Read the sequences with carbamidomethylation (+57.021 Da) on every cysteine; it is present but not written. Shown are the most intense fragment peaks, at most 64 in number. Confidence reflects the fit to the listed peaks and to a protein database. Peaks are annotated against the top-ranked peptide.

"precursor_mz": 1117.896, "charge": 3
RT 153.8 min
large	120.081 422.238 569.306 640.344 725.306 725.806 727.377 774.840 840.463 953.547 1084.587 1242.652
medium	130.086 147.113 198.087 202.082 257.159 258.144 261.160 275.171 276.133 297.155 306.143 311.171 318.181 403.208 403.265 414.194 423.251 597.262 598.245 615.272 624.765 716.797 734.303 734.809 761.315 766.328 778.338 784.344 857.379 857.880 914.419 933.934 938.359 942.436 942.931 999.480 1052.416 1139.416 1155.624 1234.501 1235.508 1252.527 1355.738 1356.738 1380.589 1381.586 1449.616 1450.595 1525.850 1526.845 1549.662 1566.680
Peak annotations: 727.38 -> y6 | 422.24 -> y3 | 569.31 -> y4 | 840.46 -> y7 | 640.34 -> y5 | 1242.65 -> y11 | 1084.59 -> y9 | 120.08 -> immonium F | 953.55 -> y8 | 1155.62 -> y10 | 1356.74 -> y12 iso1 | 318.18 -> internal-FLG | 258.14 -> y2-NH3 | 1526.85 -> y14 iso1 | 1355.74 -> y12 | 1525.85 -> y14 | 275.17 -> y2 | 615.27 -> b6 | 1252.53 -> b11 | 778.34 -> b7 | 261.16 -> internal-FL | 1235.51 -> b11-NH3 | 147.11 -> y1 | 1450.60 -> b13-NH3 | 276.13 -> internal-FQ | 257.16 -> y2-H2O | 130.09 -> y1-NH3 | 1566.68 -> b14 | 1449.62 -> b13-H2O | 938.36 -> b8 | 1549.66 -> b14-NH3 | 1381.59 -> b12 iso1 | 1380.59 -> b12 | 761.32 -> b7-NH3 | 1052.42 -> b9 | 1234.50 -> b11-H2O | 598.25 -> b6-NH3 | 202.08 -> b2 | 306.14 -> internal-SAF | 597.26 -> b6-H2O
Ranking:
#1 NSPSTQYCNSIQSVFLGILSAMLISAFFQK (prob. 99%)
Calculated monoisotopic mass: 3350.6679 Da | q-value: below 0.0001 | Taxon: Mus musculus

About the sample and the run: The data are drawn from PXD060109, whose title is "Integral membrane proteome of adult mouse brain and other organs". Organism(s): Mus musculus. Recorded for this sample: genotype: wild type; material: spleen; extract: integral membrane fraction (carbonate-extracted); time: adult. Cleavage enzyme: trypsin.